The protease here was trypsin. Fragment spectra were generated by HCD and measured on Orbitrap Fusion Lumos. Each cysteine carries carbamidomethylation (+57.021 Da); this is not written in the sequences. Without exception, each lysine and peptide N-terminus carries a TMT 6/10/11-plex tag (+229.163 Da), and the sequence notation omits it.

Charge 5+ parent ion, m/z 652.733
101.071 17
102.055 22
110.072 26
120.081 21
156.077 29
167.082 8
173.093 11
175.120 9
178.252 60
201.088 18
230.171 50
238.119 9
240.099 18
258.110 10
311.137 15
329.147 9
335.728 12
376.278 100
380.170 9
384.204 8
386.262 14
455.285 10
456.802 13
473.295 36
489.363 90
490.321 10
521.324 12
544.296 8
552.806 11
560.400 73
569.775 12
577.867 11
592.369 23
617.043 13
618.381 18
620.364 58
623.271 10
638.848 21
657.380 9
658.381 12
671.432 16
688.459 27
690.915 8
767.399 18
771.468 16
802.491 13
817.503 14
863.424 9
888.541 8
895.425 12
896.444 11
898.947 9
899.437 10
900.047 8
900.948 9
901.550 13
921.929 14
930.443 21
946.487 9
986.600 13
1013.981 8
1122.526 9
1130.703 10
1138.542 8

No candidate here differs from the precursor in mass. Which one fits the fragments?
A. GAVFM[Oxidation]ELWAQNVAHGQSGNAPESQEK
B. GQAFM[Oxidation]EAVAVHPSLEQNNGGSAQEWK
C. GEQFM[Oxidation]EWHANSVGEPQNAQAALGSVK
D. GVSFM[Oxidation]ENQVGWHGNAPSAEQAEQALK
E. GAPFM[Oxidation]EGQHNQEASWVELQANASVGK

D; GVSFM[Oxidation]ENQVGWHGNAPSAEQAEQALK. Matching b and y ions: 2 for A, 1 for B, 3 for C, 14 for D and 2 for E.

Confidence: high, 99%
Peak annotations: 101.071 [immonium Q] | 102.055 [immonium E] | 110.072 [immonium H] | 120.081 [immonium F] | 173.093 [int AE-CO] | 201.088 [int AE] | 230.171 [tag ion] | 240.099 [int EQ-H2O] | 258.110 [int EQ] | 311.137 [int AEQ-H2O] | 329.147 [int AEQ] | 376.278 [y1+] | 380.170 [int HGNA] | 386.262 [b2+] | 455.285 [b3-H2O+] | 473.295 [b3+] | 489.363 [y2+] | 560.400 [y3+] | 592.369 [a4+] | 620.364 [b4+] | 671.432 [y4-NH3+] | 688.459 [y4+] | 767.399 [b5+] | 817.503 [y5+] | 888.541 [y6+] | 896.444 [b6+] | 921.929 [b15-NH3++] | 930.443 [b15++] | 946.487 [b7-CH4SO+] | 1013.981 [b17-NH3++] | 1122.526 [b19++] | 1138.542 [b8+]